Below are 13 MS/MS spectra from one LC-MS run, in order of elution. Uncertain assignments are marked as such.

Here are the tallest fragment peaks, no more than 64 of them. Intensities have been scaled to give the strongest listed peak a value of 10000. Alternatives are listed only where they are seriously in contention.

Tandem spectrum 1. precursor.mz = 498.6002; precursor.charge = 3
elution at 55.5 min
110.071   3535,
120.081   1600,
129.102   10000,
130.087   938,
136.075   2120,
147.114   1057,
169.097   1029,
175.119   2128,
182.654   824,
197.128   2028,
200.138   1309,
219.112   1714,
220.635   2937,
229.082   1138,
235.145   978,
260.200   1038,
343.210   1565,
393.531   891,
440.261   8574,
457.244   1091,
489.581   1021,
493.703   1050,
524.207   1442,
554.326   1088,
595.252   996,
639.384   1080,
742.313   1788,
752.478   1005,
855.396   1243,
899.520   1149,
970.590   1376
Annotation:
y1+ +R	175.12
y3+ +PA	343.21
y4+ +P	440.26
y4++	220.64
y6+ +AK	639.38
y7+ +L	752.48
y9+ +AF	970.59
y10++ +H	554.33
b2+ +(ac)-AD	229.08
b5+ +TGH	524.21
b6+ +A	595.25
b7+ +F	742.31
b8+ +L	855.40
int(PA)	169.10
int(AK)	200.14
int(AF)	219.11
imm(H)	110.07
imm(F)	120.08
Assignment: (ac)-ADTGHAFLAKPPAR
Conf.: 0.90
Modified residues: acetylation on the N-terminus
Elemental formula: C67H104N20O19
Precursor error: +0.1 ppm
Cleavages seen: 9 of 13
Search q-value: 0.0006

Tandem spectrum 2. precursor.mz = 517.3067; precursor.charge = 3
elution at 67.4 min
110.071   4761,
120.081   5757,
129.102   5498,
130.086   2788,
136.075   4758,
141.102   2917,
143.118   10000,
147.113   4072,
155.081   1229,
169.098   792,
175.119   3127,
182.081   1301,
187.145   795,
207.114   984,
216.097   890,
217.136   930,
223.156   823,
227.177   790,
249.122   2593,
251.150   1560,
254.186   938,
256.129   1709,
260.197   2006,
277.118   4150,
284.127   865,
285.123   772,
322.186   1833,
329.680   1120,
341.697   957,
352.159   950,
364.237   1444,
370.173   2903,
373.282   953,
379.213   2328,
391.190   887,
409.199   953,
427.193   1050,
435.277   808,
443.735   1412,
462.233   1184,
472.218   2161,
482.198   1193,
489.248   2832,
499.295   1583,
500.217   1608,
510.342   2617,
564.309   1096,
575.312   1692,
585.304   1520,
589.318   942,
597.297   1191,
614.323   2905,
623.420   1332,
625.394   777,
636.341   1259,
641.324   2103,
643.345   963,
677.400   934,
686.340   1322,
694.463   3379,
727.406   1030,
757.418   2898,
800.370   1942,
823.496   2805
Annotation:
y1+ +K	147.11
y2+ +I	260.20
y3+ +I	373.28
y3++	187.15
y4+ +H	510.34
y5+ +I	623.42
y6+ +A	694.46
y7+ +E	823.50
b6+	614.32
b7+ +L	727.41
b11++	589.32
y1-H2O+	129.10
y1-NH3+	130.09
b2-H2O++	141.10
b6-NH3+	597.30
a1+	143.12
int(AIH)	322.19
int(IHI)	364.24
imm(H)	110.07
Assignment: (cam)-LKGSGNLEAIHIIK
Conf.: 0.60
Close rivals: LK(cam)GSGNLEAIHIIK (prob. 0.05)

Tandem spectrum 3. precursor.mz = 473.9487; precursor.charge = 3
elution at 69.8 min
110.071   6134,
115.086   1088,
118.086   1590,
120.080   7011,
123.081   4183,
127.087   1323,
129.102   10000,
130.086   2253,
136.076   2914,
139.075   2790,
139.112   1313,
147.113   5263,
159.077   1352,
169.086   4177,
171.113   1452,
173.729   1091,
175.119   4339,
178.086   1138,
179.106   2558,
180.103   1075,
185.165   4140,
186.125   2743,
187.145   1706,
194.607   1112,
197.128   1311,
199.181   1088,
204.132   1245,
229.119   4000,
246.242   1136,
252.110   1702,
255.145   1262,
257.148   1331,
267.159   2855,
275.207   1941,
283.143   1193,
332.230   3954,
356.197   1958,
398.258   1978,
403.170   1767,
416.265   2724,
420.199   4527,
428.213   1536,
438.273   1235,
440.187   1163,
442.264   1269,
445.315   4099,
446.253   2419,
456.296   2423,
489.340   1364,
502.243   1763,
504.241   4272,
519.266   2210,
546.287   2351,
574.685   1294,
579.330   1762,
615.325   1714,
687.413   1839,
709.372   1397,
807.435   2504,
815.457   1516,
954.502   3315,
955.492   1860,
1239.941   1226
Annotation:
y1+ +K	147.11
y2+ +K	275.21
y3+ +G	332.23
y4+ +I	445.32
b2+ +(+26)-QQ	283.14
b3+ +H	420.20
b4+ +V	519.27
y1-H2O+	129.10
y1-NH3+	130.09
b3-NH3+	403.17
b4-NH3+	502.24
b5-NH3+	615.33
a1+	127.09
a2+	255.15
imm(H)	110.07
Assignment: (+26)-QQHVIETLIGKK
Conf.: 0.75

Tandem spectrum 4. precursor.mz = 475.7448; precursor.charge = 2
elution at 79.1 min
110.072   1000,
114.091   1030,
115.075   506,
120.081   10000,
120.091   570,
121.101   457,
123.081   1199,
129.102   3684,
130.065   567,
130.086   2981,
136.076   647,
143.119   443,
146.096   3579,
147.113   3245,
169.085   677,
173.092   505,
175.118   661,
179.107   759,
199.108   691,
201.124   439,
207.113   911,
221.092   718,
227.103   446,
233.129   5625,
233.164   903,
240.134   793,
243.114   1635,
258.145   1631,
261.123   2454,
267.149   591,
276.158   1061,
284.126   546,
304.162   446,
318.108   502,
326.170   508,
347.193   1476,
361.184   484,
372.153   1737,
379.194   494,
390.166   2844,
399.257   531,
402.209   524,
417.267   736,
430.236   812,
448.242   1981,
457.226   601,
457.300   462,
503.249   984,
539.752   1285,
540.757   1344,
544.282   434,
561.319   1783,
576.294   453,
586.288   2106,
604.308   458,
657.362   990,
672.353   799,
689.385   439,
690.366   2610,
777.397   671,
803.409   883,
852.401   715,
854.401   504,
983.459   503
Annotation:
y1+ +K	147.11
y2+ +E	276.16
y3+ +A	347.19
y4+ +T	448.24
y5+ +L	561.32
y6+ +E	690.37
y7+ +S	777.40
b2+ +(+26)-FS	261.12
b3+ +E	390.17
b4+ +L	503.25
y1-H2O+	129.10
y1-NH3+	130.09
y2-H2O+	258.15
y6-H2O+	672.35
b2-H2O+	243.11
b3-H2O+	372.15
b5-H2O+	586.29
a1+	146.10
a2+	233.13
int(TA)	173.09
imm(F)	120.08
Assignment: (+26)-FSELTAEK
Conf.: 0.85
Modified residues: an acetaldehyde adduct on the N-terminus
Precursor error: -0.6 ppm
Cleavages seen: 7 of 7
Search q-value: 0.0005

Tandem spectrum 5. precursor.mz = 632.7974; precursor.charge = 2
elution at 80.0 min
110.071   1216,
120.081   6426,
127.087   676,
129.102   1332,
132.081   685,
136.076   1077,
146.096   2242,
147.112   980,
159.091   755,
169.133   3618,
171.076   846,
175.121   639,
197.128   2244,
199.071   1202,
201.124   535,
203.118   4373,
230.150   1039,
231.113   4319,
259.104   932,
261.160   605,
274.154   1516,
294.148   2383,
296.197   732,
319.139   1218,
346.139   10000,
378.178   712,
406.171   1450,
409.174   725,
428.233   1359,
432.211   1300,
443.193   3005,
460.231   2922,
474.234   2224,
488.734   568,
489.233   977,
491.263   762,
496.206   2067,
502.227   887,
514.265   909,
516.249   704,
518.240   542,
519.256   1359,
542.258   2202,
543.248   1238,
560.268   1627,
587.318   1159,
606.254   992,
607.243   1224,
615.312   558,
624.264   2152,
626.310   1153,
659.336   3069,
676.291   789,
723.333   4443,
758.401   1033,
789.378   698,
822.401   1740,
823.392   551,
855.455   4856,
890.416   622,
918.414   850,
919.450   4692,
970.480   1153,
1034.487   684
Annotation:
y1+ +K	147.11
y2+ +M(ox)	294.15
y3+ +D	409.17
y4+ +S	496.21
y5+ +Q	624.26
y6+ +V	723.33
y7+ +V	822.40
y8+ +P	919.45
y8++	460.23
y9+ +D	1034.49
b2+ +(+26)-FG	231.11
b3+ +D	346.14
b4+ +P	443.19
b5+ +V	542.26
y1-H2O+	129.10
y2-CH4SO+	230.15
y4-CH4SO+	432.21
y5-CH4SO+	560.27
y5-H2O+	606.25
y5-NH3+	607.24
y6-CH4SO+	659.34
y7-CH4SO+	758.40
y8-CH4SO+	855.46
y8-CH4SO++	428.23
y9-CH4SO+	970.48
a1+	146.10
a2+	203.12
a5+	514.27
int(PV-CO)	169.13
int(PV)	197.13
int(PVV)	296.20
int(PVVQSD)	626.31
imm(F)	120.08
Assignment: (+26)-FGDPVVQSDM(ox)K
Conf.: 0.90
Modified residues: an acetaldehyde adduct on the N-terminus and oxidation on M10
Precursor error: -0.2 ppm
Cleavages seen: 9 of 10
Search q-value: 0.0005

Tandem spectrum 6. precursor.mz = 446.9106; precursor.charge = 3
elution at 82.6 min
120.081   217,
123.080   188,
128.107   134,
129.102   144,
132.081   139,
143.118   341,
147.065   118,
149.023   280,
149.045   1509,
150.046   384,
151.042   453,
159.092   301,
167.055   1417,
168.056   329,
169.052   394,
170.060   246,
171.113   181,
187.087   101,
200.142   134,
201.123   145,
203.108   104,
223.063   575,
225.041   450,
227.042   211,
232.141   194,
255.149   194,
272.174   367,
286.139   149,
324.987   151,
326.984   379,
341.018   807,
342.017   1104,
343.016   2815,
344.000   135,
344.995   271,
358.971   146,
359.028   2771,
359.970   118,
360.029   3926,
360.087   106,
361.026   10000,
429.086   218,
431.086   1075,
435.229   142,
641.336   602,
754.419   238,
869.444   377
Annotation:
y2+ +PR	272.17
y6+	641.34
y7+ +L	754.42
y8+ +D	869.44
y8++	435.23
y2-NH3+	255.15
imm(W)	159.09
Assignment: WIGLDLSN(-nh3)GKPR
Conf.: 0.35

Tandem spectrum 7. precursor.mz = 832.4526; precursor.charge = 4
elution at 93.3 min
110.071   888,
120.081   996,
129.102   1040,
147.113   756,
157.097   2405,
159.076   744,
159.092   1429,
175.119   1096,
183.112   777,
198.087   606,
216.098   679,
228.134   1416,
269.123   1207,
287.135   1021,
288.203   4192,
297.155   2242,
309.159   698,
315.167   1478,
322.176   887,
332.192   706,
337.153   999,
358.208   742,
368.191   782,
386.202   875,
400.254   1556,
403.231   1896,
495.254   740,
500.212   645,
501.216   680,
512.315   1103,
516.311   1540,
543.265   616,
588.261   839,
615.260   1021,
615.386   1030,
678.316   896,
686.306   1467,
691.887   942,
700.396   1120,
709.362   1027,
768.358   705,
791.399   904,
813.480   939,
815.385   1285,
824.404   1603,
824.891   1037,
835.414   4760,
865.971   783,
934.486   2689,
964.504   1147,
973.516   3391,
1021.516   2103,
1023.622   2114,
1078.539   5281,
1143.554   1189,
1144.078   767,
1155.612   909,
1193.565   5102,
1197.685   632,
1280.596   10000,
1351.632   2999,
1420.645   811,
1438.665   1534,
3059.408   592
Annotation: nothing assigned
Assignment: none found

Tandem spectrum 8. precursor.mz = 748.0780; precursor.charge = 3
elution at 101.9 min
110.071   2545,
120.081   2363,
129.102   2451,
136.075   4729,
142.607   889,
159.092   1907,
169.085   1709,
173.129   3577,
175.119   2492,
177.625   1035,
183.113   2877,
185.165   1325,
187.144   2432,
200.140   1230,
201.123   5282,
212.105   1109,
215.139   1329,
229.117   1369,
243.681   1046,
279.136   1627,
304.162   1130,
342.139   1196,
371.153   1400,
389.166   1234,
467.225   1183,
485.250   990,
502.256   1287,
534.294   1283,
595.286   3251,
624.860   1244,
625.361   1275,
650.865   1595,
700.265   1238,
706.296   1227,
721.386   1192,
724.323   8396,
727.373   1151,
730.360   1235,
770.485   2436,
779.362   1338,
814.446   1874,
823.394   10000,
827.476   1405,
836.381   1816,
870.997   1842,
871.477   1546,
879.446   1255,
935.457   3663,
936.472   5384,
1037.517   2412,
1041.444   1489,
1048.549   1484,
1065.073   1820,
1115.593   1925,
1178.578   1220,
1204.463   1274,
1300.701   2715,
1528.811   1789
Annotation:
y7+	770.49
y10+ +DTE	1115.59
y11+ +K(cam)	1300.70
y11++	650.87
y13+ +DI	1528.81
y14++ +V	814.45
y15++ +L	871.00
y19++	1065.07
b2+ +IS	201.12
b5+ +DSV	502.26
b19++	1048.55
y1-H2O+	129.10
y2-H2O+	200.14
b2-H2O+	183.11
a2+	173.13
int(SDSV)	389.17
Assignment: ISDSVLVDIK(cam)DTEPLIQTAK
Conf.: 0.40

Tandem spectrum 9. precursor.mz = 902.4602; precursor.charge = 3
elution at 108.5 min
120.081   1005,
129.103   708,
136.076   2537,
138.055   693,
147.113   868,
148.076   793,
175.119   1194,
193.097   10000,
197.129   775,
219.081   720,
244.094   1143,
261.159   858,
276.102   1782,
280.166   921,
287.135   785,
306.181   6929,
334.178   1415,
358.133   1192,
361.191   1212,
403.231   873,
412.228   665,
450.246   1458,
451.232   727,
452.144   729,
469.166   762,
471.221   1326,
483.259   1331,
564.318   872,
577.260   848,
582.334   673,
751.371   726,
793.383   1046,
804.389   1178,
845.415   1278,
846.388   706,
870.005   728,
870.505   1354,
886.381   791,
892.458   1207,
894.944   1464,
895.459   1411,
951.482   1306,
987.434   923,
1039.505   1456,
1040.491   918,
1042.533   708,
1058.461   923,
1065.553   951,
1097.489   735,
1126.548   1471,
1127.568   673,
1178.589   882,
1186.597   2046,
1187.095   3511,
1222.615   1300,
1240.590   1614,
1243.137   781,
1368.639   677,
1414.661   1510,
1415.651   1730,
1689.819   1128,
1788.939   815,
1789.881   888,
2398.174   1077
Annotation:
y1+ +K	147.11
y4+ +NAA	403.23
y15+	1689.82
y15++	845.42
y16++ +V	894.94
y17++ +I	951.48
y21++	1186.60
y22++ +I	1243.14
b2+ +(cam)-YI	334.18
b4+ +NE	577.26
b6+ +NL	804.39
y1-H2O+	129.10
b15-H2O++	892.46
a1+	193.10
a2+	306.18
int(NE)	244.09
int(NEN)	358.13
int(INEN)	471.22
imm(Y)	136.08
y21++ M+1	1187.10
Assignment: (cam)-YINENLIVNTDELGRDC(cam)LINAAK
Conf.: 0.35

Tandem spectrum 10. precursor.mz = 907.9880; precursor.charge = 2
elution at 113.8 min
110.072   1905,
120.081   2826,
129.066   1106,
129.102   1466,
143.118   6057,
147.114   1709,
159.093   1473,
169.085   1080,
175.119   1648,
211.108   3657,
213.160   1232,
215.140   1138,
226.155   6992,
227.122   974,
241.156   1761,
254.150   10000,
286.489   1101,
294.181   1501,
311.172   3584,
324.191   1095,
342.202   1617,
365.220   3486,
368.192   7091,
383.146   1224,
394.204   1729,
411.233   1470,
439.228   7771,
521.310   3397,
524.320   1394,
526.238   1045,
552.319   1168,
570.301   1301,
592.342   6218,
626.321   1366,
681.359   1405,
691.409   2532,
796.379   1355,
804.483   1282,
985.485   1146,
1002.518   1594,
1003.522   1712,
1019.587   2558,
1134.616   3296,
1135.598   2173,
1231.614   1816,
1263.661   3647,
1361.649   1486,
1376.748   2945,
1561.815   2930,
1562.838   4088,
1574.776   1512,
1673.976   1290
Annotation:
y1+ +K	147.11
y2+ +F	294.18
y3+ +A	365.22
y5+ +GV	521.31
y6+ +A	592.34
y7+ +V	691.41
y8+ +L	804.48
y10+ +SQ	1019.59
y11+ +D	1134.62
y12+ +E	1263.66
y13+ +L	1376.75
y16+ +GGA	1561.82
b2+ +(+26)-VQ	254.15
b3+ +G	311.17
b4+ +G	368.19
b5+ +A	439.23
b6+ +L	552.32
b7+ +E	681.36
b8+ +D	796.38
y1-H2O+	129.10
a2+	226.16
a5+	411.23
a6+	524.32
int(GA)	129.07
int(LV)	213.16
imm(F)	120.08
Assignment: (+26)-VQGGALEDSQLVAGVAFK
Conf.: 0.90
Modified residues: an acetaldehyde adduct on the N-terminus
Precursor error: +2.2 ppm
Cleavages seen: 14 of 17
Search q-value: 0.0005

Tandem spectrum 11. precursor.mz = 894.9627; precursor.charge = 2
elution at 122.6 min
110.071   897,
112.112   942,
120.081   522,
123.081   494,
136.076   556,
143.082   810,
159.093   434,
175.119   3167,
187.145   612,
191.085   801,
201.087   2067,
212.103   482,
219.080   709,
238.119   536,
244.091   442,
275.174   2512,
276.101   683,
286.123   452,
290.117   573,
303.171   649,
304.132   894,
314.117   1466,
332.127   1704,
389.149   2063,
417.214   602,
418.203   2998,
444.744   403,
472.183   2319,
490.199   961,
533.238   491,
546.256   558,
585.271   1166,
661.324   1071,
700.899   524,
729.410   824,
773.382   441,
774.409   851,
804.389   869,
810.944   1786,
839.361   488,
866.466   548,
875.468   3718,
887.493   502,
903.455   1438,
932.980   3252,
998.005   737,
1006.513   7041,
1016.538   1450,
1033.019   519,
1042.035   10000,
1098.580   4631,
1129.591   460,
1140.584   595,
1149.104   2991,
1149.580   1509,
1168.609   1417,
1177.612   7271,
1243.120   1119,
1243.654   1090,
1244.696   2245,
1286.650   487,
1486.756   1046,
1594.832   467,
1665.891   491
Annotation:
y1+ +R	175.12
y7+	804.39
y8+ +V	903.46
y9+ +I	1016.54
y11+ +NL	1243.65
y13+ +NE	1486.76
b2+ +(+26)-YI	303.17
b3+ +N	417.21
b4+ +E	546.26
b6+ +NL	773.38
a2+	275.17
imm(Y)	136.08
Assignment: (+26)-YINENLIVNTDELGR
Conf.: 0.75

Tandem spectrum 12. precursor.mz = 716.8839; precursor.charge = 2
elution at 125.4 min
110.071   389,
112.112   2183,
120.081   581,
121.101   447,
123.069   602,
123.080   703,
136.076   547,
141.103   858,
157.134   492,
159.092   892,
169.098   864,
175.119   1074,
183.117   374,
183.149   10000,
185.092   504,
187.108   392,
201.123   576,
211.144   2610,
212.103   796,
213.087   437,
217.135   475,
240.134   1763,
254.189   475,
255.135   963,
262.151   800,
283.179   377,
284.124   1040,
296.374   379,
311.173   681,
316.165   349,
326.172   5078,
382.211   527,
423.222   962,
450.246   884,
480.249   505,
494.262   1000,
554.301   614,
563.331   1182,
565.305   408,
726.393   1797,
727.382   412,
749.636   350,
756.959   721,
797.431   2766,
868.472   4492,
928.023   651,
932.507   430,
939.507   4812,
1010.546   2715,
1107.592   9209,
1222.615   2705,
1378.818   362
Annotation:
y1+ +R	175.12
y3+ +FQ	450.25
y4+ +L	563.33
y5+ +Y	726.39
y6+ +A	797.43
y7+ +A	868.47
y8+ +A	939.51
y9+ +A	1010.55
y10+ +P	1107.59
y10++	554.30
y11+ +D	1222.62
b2+ +(+26)-AL	211.14
b3+ +D	326.17
b4+ +P	423.22
b5+ +A	494.26
b6+ +A	565.31
a2+	183.15
int(PA-CO)	141.10
int(PA)	169.10
int(DP-CO)	185.09
int(DP)	213.09
int(PAA)	240.13
int(DPA)	284.12
int(PAAA)	311.17
int(PAAAA)	382.21
imm(F)	120.08
imm(Y)	136.08
Assignment: (+26)-ALDPAAAAYLFQR
Conf.: 0.85
Modified residues: an acetaldehyde adduct on the N-terminus
Precursor error: +1.5 ppm
Cleavages seen: 10 of 12
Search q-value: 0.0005

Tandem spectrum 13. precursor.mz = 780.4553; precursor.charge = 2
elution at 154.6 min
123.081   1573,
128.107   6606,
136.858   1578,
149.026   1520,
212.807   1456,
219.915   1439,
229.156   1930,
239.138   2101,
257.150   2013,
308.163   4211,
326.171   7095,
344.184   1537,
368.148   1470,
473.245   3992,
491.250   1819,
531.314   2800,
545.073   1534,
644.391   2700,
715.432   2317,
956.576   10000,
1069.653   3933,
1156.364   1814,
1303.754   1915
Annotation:
y5+	531.31
y6+ +I	644.39
y7+ +A	715.43
y10+ +GAI	956.58
y11+ +I	1069.65
y13+ +SF	1303.75
b2+ +(ac)-LT	257.15
b3+ +S	344.18
b4+ +F	491.25
b2-H2O+	239.14
b3-H2O+	326.17
b4-H2O+	473.25
a1+	128.11
a2+	229.16
Assignment: (ac)-LTSFIGAIAIGDLVK
Conf.: 0.90
Modified residues: acetylation on the N-terminus
Elemental formula: C73H122N16O21
Precursor error: -0.6 ppm
Cleavages seen: 7 of 14
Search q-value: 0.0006

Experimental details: Digest: trypsin. Method used for fragmentation: HCD.